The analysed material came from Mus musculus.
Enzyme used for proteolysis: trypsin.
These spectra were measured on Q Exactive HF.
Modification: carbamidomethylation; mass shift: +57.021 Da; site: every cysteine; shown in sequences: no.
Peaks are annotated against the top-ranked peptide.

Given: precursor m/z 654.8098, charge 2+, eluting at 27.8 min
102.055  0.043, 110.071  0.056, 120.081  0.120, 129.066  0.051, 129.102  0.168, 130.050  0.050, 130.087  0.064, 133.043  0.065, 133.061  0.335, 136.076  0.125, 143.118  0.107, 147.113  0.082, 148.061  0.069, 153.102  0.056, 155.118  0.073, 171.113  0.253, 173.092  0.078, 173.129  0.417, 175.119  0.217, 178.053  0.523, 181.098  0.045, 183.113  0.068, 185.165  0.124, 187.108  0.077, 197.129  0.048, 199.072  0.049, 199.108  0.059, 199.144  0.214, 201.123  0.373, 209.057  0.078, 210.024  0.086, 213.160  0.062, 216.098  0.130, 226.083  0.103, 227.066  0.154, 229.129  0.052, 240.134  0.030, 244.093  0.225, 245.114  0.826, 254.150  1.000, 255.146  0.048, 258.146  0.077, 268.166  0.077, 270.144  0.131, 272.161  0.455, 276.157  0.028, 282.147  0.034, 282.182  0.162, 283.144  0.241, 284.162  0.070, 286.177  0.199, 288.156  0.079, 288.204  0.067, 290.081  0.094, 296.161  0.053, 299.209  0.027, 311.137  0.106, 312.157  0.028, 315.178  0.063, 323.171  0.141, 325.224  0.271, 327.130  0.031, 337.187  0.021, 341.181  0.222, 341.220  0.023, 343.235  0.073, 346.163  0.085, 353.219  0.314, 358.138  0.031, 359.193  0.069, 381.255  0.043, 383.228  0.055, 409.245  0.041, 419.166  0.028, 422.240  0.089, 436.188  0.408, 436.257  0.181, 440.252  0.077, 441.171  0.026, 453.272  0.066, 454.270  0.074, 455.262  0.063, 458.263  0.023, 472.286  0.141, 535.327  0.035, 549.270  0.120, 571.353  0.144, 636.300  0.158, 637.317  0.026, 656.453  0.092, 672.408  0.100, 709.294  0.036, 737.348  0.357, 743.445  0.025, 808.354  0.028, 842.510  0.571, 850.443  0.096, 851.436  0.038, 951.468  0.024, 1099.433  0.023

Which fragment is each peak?
147.113 -> y1, 276.157 -> y2, 436.188 -> y3, 549.270 -> y4, 636.300 -> y5, 737.348 -> y6, 850.443 -> y7, 951.468 -> y8, 244.093 -> b2, 358.138 -> b3, 129.102 -> y1-H2O, 130.087 -> y1-NH3, 258.146 -> y2-H2O, 419.166 -> y3-NH3, 226.083 -> b2-H2O, 227.066 -> b2-NH3, 441.171 -> b4-H2O, 216.098 -> a2, 102.055 -> imm. E, 133.043 -> imm. C(cam)

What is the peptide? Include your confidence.
#1 DQNTLTSICEK 99%

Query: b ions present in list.
b2 and b3.